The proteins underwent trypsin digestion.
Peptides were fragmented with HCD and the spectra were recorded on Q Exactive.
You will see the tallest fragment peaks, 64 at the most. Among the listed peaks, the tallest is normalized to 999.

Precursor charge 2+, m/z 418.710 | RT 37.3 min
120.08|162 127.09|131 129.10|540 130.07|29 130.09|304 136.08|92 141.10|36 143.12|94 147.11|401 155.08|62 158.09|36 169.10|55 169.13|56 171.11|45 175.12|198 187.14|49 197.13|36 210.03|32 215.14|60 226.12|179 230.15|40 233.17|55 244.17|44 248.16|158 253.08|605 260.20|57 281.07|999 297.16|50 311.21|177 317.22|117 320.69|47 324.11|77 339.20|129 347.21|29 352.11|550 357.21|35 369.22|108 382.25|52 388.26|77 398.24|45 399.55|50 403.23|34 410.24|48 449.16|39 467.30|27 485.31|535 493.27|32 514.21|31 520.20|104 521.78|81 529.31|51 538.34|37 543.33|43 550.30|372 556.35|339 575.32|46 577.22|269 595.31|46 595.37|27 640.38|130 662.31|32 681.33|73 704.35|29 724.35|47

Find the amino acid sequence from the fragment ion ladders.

Since the precursor at m/z 418.710 has charge 2+, its neutral mass is 835.405 Da.

y ions in order from the C-terminus, measured from water plus a proton (19.018):
y1 147.11: +128.09 = K
y2 260.20: +113.09 = L/I
y3 317.22: +57.02 = G
y4 388.26: +71.04 = A
y5 485.31: +97.05 = P
y6 556.35: +71.04 = A
Last y ion to MH+: 280.06 = a gap, not read here

b ions read from the N-terminal end; the starting point is a proton (1.007):
b 281.07: +280.06 = a gap, not read here
b 352.11: +71.04 = A
b 449.16: +97.05 = P
b 520.20: +71.04 = A
b 577.22: +57.02 = G
MH+ - H2O - last b ion: 241.18 = a gap that could be K + L/I

These singly charged ions give only part of the sequence: [gap 280.06]APAGLK. Read L as L or I.

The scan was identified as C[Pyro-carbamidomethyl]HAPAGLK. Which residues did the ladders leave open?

The gap of 280.06 is C[Pyro-carbamidomethyl]H, calculated 280.063.
Calculated mass 835.401 Da; observed 835.405 Da.

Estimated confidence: fairly confident
Ion assignments:
147.11,y1
260.20,y2
317.22,y3
388.26,y4
485.31,y5
556.35,y6
347.21,y7²⁺
281.07,b2
352.11,b3
449.16,b4
520.20,b5
577.22,b6
129.10,y1-H2O
130.09,y1-NH3
253.08,a2
324.11,a3
141.10,internal AP-CO
143.12,internal GL-CO
169.10,internal AP
171.11,internal GL
226.12,internal PAG
297.16,internal APAG
339.20,internal PAGL